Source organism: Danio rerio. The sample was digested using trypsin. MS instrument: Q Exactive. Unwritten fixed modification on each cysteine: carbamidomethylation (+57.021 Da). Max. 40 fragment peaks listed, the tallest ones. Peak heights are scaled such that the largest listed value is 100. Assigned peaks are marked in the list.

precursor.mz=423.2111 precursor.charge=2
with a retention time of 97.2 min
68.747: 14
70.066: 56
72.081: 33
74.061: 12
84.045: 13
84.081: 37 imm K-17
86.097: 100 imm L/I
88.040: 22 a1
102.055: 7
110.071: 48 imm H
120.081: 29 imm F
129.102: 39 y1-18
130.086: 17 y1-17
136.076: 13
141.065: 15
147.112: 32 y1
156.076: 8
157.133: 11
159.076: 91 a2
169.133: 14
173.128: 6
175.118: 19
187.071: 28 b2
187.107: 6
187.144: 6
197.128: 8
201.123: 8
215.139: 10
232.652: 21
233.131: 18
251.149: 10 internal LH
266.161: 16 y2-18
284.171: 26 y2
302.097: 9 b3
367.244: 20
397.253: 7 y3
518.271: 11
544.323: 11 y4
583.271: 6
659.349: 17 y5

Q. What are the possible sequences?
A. DADFLHK - confident, 99%

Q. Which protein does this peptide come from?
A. Complexin-4a (cplx4a, Q08BK6), residues 59 to 65.

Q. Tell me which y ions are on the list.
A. y1, y2, y3, y4 and y5.

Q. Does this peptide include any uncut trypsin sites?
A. There are none.

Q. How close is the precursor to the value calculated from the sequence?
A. Calculated m/z 423.2112 implies an error of -0.3 ppm.